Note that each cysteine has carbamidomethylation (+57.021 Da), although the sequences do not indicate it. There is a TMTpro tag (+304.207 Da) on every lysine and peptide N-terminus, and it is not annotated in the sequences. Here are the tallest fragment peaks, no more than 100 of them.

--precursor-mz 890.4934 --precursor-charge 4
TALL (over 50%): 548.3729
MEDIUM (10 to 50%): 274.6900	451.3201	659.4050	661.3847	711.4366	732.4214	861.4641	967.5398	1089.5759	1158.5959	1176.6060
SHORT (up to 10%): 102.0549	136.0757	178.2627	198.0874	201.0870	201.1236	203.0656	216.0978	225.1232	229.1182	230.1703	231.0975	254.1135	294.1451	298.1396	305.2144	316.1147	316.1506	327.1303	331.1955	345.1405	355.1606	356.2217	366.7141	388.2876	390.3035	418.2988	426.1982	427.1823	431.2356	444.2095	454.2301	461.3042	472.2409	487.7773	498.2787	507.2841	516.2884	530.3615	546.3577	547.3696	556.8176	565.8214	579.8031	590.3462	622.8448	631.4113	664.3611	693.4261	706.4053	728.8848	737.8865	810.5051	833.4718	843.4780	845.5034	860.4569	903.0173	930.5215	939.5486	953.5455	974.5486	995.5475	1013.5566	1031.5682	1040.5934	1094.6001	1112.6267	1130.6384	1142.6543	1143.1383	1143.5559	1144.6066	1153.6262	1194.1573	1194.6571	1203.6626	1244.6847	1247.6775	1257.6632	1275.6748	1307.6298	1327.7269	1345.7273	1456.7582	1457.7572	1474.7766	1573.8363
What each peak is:
451.3201  y1 +K
548.3729  y2 +P
274.6900  y2(2+)
711.4366  y3 +Y
356.2217  y3(2+)
810.5051  y4 +V
939.5486  y5 +E
1040.5934  y6 +T
418.2988  b1 +L
546.3577  b2 +Q
661.3847  b3 +D
732.4214  b4 +A
861.4641  b5 +E
974.5486  b6 +L
1089.5759  b7 +D
1176.6060  b8 +S
1275.6748  b9 +V
903.0173  b11(2+) +PK
967.5398  b12(2+) +E
1153.6262  b16(2+)
530.3615  y2-H2O
693.4261  y3-H2O
1158.5959  b8-H2O
1257.6632  b9-H2O
1194.1573  b17-H2O(2+)
390.3035  a1
833.4718  a5
1247.6775  a9
198.0874  internal-NT-H2O
201.0870  internal-AE
201.1236  internal-TV
203.0656  internal-DS
216.0978  internal-NT
229.1182  internal-LD
231.0975  internal-TE
298.1396  internal-LDS-H2O
316.1147  internal-DAE
316.1506  internal-LDS
327.1303  internal-NTE-H2O
345.1405  internal-NTE
444.2095  internal-VNTE
472.2409  internal-PSSTV
659.4050  internal-PKE
930.5215  internal-PKEPSS
102.0549  imm. E
136.0757  imm. Y
305.2144  tag ion
1194.6571  b17-H2O(2+)+i
Peptide call: LQDAELDSVPKEPSSTVNTEVYPK
Reliability: near certain
PTMs: only the fixed ones; Theoretical neutral mass: 3557.9286 Da; Precursor error: +4.4 ppm; Explained intensity: 75%; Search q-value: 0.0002; Protein match: Synaptosomal-associated protein 29 (Snap29, Q9ERB0); Protein positions: 170-193; Order not shown by the fragments: P10-K11, P13-T16, V17-N18

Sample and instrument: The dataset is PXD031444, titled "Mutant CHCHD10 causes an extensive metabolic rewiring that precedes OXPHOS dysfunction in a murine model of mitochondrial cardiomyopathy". Sample organism: Mus musculus. Experimental condition: material: heart. The peptides result from digestion with trypsin. MS/MS on Orbitrap Fusion Lumos, fragmentation by HCD.